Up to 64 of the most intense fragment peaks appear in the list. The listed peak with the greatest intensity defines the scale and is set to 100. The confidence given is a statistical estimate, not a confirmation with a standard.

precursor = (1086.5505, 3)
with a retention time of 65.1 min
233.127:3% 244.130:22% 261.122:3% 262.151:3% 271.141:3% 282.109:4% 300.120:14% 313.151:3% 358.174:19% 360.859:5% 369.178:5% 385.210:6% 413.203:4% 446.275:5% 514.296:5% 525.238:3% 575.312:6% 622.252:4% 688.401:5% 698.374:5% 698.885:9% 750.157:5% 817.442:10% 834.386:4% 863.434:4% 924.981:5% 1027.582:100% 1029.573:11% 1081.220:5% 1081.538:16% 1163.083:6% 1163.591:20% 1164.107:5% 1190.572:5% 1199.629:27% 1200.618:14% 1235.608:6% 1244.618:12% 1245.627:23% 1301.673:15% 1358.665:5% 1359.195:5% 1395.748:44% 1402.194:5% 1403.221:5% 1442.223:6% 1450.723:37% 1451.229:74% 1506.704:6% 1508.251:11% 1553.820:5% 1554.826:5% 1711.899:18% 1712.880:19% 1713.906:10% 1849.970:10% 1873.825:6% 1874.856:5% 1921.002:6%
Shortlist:
1) SGVNPSDIYYIEAHGTGTPVGDPIEIEAISR, confident
Modifications: none | Elemental formula: C143H221N37O50 | Precursor mass error: +12.5 ppm | Explained intensity: 68% | Measured neutral mass: 3256.630 Da
Peaks accounted for:
233.127:3%[unassigned] 244.130:22%[b3] 261.122:3%[unassigned] 262.151:3%[y2] 271.141:3%[int GVN] 282.109:4%[int PSD-H2O] 300.120:14%[int PSD] 313.151:3%[unassigned] 358.174:19%[b4] 360.859:5%[unassigned] 369.178:5%[int PVGD] 385.210:6%[unassigned] 413.203:4%[int PSDI] 446.275:5%[y4] 514.296:5%[y9++] 525.238:3%[b6-NH3] 575.312:6%[y5] 622.252:4%[unassigned] 688.401:5%[y6] 698.374:5%[y13++] 698.885:9%[unassigned] 750.157:5%[unassigned] 817.442:10%[y7] 834.386:4%[unassigned] 863.434:4%[unassigned] 924.981:5%[y18++] 1027.582:100%[y9] 1029.573:11%[unassigned] 1081.220:5%[unassigned] 1081.538:16%[y21++] 1163.083:6%[y22++] 1163.591:20%[unassigned] 1164.107:5%[unassigned] 1190.572:5%[unassigned] 1199.629:27%[y11] 1200.618:14%[unassigned] 1235.608:6%[y23-H2O++] 1244.618:12%[y23++] 1245.627:23%[unassigned] 1301.673:15%[unassigned] 1358.665:5%[y25++] 1359.195:5%[unassigned] 1395.748:44%[y13] 1402.194:5%[y26++] 1403.221:5%[unassigned] 1442.223:6%[y27-NH3++] 1450.723:37%[y27++] 1451.229:74%[y27++ isotope] 1506.704:6%[unassigned] 1508.251:11%[unassigned] 1553.820:5%[y15] 1554.826:5%[y15 isotope] 1711.899:18%[y17] 1712.880:19%[unassigned] 1713.906:10%[unassigned] 1849.970:10%[unassigned] 1873.825:6%[unassigned] 1874.856:5%[unassigned] 1921.002:6%[unassigned]

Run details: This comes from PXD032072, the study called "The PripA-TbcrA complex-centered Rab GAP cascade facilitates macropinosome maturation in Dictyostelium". The sample derives from Dictyostelium discoideum. Enzyme used for proteolysis: trypsin. Data were collected with HCD fragmentation on Q Exactive.